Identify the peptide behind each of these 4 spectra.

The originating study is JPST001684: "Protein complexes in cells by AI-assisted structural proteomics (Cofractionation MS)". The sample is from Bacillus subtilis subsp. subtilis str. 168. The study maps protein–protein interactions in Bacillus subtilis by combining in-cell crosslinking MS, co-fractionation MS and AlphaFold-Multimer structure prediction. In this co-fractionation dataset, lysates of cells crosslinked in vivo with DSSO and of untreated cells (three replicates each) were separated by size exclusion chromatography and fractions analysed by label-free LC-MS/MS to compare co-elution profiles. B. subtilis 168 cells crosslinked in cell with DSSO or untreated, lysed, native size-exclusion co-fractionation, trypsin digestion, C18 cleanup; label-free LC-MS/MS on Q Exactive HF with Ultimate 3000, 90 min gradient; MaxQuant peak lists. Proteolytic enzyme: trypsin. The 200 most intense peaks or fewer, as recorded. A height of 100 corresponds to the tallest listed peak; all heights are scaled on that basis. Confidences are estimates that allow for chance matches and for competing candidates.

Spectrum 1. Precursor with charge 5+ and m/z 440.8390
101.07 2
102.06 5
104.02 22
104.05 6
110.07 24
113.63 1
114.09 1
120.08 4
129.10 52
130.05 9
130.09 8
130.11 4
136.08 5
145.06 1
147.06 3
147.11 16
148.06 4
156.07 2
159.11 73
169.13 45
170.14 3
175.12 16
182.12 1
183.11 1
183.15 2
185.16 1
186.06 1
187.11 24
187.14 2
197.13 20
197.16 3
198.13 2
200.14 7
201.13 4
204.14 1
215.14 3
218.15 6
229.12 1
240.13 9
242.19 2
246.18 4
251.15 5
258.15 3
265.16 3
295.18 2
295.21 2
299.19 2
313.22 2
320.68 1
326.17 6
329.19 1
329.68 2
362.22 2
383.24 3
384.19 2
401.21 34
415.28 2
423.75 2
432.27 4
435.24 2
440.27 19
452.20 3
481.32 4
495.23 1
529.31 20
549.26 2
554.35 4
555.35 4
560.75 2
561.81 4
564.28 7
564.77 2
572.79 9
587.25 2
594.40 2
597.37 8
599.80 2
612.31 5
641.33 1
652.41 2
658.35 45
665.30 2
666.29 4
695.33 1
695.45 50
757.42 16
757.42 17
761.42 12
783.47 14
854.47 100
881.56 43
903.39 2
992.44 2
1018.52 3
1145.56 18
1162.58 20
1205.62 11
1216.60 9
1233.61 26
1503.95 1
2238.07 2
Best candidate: KIHINMHGSSGALPVEKPER
Confidence in the match: confident
Elemental formula: C95H158N30O28S | Calculated mass: 2199.1583 Da | From protein: Sucrose-6-phosphate hydrolase (sacA, P07819) | Protein positions: 351-370 | Order taken from the database: K1-I2, H3-S9, S10-G11, P18-E19
Annotation: 175.12 -> y1 | 401.21 -> y3 | 529.31 -> y4 | 265.16 -> y4++ | 658.35 -> y5 | 329.68 -> y5++ | 757.42 -> y6 | 854.47 -> y7 | 242.19 -> b2 | 1018.52 -> b9 | 1162.58 -> b11 | 1233.61 -> b12 | 384.19 -> y3-NH3 | 641.33 -> y5-NH3 | 320.68 -> y5-H2O++ | 362.22 -> b3-NH3 | 295.18 -> b5-NH3++ | 1145.56 -> b11-NH3 | 572.79 -> b11-H2O++ | 1216.60 -> b12-NH3 | 1205.62 -> a12 | 326.17 -> internal-PVE | 102.06 -> Imm-E | 104.05 -> Imm-M | 110.07 -> Imm-H

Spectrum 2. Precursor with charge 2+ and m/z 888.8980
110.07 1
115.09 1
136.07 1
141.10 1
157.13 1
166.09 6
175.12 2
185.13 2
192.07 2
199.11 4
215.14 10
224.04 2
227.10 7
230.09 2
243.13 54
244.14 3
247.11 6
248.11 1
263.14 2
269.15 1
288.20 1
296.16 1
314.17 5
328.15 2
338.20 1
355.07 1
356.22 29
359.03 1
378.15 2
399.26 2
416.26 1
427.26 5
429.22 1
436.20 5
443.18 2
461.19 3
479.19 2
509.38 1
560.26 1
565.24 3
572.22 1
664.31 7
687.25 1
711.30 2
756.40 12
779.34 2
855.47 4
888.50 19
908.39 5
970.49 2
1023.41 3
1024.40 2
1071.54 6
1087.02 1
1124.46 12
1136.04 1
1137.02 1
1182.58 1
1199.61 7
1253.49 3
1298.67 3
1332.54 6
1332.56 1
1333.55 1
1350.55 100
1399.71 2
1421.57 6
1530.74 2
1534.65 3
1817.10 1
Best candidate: IELAPETDEDVESC[+71.0371]R
Confidence in the match: probable
From protein: Probable flavodoxin 1 (ykuN, O34737) | Protein positions: 123-137
Annotation: 175.12 -> y1 | 436.20 -> y3 | 565.24 -> y4 | 664.31 -> y5 | 779.34 -> y6 | 908.39 -> y7 | 1023.41 -> y8 | 1124.46 -> y9 | 1253.49 -> y10 | 1350.55 -> y11 | 1421.57 -> y12 | 711.30 -> y12++ | 1534.65 -> y13 | 243.13 -> b2 | 356.22 -> b3 | 427.26 -> b4 | 1332.54 -> y11-H2O | 338.20 -> b3-H2O | 215.14 -> a2 | 399.26 -> a4 | 157.13 -> internal-LA-CO | 185.13 -> internal-LA | 199.11 -> internal-PE-CO | 227.10 -> internal-PE | 296.16 -> internal-ELA-H2O | 314.17 -> internal-ELA | 328.15 -> internal-PET | 443.18 -> internal-PETD | 572.22 -> internal-PETDE | 687.25 -> internal-PETDED | 244.14 -> b2 isotope | 1333.55 -> y11-H2O isotope

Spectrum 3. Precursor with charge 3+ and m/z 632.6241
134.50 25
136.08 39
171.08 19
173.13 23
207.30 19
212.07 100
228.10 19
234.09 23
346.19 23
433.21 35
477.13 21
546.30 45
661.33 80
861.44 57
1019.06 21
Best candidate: SC[+71.0371]ATVAENGMSIDLSGNR
Confidence in the match: probable
From protein: Putative formate dehydrogenase YrhE (yrhE, Q795Y4) | Protein positions: 64-81
Annotation: 346.19 -> y3 | 433.21 -> y4 | 546.30 -> y5 | 661.33 -> y6 | 861.44 -> y8 | 234.09 -> a2

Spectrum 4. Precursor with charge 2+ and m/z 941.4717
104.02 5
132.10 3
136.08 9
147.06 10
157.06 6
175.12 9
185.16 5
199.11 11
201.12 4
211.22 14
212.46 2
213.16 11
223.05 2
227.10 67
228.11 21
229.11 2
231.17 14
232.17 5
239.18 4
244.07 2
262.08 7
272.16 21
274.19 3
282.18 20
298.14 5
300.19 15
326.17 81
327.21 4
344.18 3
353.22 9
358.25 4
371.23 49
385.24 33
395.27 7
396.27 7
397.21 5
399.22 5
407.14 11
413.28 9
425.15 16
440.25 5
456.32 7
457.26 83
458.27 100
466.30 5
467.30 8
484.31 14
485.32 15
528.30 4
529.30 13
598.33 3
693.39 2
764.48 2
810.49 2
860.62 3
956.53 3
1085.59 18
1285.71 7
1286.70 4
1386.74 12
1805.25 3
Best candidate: C[+71.0371]SYATSIEQLQEALVR
Confidence in the match: probable
From protein: Putative aminotransferase YugH (yugH, Q795M6) | Protein positions: 362-377
Annotation: 175.12 -> y1 | 274.19 -> y2 | 956.53 -> y8 | 1085.59 -> y9 | 1285.71 -> y11 | 1386.74 -> y12 | 262.08 -> b2 | 425.15 -> b3 | 810.49 -> y7-H2O | 244.07 -> b2-H2O | 407.14 -> b3-H2O | 147.06 -> a1 | 136.08 -> Imm-Y